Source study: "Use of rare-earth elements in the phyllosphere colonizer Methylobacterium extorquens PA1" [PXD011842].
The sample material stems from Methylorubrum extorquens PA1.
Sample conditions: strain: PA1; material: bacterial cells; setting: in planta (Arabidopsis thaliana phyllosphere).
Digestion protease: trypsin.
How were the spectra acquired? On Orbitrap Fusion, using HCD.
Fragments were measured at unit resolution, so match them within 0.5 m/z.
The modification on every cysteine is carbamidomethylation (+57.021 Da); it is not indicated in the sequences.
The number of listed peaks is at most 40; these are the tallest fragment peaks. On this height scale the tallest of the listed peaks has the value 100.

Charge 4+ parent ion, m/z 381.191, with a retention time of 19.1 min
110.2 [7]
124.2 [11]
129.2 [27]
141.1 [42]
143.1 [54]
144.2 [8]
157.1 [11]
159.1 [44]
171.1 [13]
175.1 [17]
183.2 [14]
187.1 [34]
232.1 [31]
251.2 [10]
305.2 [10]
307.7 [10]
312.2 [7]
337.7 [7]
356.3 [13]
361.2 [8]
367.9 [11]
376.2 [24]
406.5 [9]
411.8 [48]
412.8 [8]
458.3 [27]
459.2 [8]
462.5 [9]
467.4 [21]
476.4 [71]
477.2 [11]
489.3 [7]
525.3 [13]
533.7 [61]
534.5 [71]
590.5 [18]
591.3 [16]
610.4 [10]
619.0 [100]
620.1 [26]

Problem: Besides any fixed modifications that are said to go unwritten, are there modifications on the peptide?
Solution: No, there is none to report.

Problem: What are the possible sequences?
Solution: GEVGLDEAHRPEGR [99%]

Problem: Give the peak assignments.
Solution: 110.2 [imm H], 157.1 [y1-H2O], 159.1 [a2], 175.1 [y1], 187.1 [b2], 232.1 [y2], 307.7 [y5²⁺], 356.3 [y9³⁺], 361.2 [y3], 376.2 [y6²⁺], 411.8 [y7²⁺], 458.3 [y4], 459.2 [y4+i], 476.4 [y8²⁺], 489.3 [y13³⁺], 533.7 [y9²⁺], 590.5 [y10²⁺], 619.0 [y11²⁺]

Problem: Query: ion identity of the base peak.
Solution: For m/z 619.0, the assignment is y11²⁺: the last 11 residues (GLDEAHRPEGR), charge 2+.